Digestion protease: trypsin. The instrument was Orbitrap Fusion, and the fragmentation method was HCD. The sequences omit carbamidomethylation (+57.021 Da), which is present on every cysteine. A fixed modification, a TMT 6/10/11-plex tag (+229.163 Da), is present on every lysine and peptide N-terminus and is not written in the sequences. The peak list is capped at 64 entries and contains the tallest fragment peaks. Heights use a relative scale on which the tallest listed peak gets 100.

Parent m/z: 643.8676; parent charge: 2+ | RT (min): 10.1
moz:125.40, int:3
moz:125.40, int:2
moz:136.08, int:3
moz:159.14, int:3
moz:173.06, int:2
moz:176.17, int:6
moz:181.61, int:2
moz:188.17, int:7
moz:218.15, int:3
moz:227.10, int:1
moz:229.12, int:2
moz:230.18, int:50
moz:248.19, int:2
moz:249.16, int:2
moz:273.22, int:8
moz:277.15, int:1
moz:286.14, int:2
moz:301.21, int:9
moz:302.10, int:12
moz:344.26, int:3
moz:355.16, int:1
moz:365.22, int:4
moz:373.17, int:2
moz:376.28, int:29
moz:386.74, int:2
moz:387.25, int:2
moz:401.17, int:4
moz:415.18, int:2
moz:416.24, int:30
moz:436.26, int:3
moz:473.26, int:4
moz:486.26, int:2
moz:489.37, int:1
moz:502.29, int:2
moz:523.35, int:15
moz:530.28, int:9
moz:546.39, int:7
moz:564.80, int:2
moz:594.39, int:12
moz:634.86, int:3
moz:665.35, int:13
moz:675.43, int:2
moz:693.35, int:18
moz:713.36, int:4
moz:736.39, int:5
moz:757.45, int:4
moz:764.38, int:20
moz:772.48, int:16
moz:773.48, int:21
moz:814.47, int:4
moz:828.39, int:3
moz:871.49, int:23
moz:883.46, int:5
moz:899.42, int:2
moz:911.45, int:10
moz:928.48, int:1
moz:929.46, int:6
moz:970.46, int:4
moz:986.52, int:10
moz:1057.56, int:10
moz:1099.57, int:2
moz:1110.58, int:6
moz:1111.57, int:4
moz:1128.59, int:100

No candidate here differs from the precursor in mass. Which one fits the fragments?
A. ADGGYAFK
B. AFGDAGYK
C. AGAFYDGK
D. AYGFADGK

ADGGYAFK (A). Matched fragment ions of the b and y series: 14 for A, 3 for B, 3 for C and 3 for D.

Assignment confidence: 0.99
Explained peaks: 376.28 (y1); 523.35 (y2); 594.39 (y3); 757.45 (y4); 814.47 (y5); 871.49 (y6); 436.26 (y6^2+); 986.52 (y7); 301.21 (b1); 416.24 (b2); 473.26 (b3); 530.28 (b4); 693.35 (b5); 764.38 (b6); 911.45 (b7); 273.22 (a1); 502.29 (a4); 665.35 (a5); 736.39 (a6); 883.46 (a7); 634.86 (precursor-H2O^2+); 136.08 (imm(Y))